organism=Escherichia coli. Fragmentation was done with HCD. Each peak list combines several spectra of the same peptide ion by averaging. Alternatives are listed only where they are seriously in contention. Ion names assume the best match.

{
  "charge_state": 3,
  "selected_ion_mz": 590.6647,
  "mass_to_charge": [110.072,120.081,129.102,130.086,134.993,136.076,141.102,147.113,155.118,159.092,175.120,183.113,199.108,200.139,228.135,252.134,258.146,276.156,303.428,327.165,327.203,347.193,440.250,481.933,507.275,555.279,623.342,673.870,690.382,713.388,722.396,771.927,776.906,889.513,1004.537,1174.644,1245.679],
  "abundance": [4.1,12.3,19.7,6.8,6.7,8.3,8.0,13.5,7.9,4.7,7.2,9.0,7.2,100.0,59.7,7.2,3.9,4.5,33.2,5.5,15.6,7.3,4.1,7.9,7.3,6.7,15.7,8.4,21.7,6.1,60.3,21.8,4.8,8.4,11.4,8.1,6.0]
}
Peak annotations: y1 +K = 147.113 | y2 +E = 276.156 | y3 +A = 347.193 | y6 +PFV = 690.382 | y8 +AK = 889.513 | y9 +D = 1004.537 | y11 +GL = 1174.644 | y12 +A = 1245.679 | y12 2+ = 623.342 | y13 2+ +T = 673.870 | y14 2+ +P = 722.396 | y14 3+ = 481.933 | y15 2+ +V = 771.927 | b2 +NI = 228.135 | b3 +V = 327.203 | y1-H2O = 129.102 | y1-NH3 = 130.086 | y2-H2O = 258.146 | y14-H2O 2+ = 713.388 | a2 = 200.139 | int. PT = 199.108 | int. PTAG = 327.165 | int. PTAGL = 440.250 | int. PTAGLD = 555.279 | immonium F = 120.081
Proposed sequence: NIVPTAGLDAKPFVAEK, 0.99
Molecular formula: C81H132N20O24; Calculated monoisotopic mass: 1768.9723 Da; Bonds covered: 11 of 16; Residues the ladder does not order: N1-I2, G7-L8, A10-K11, P12-V14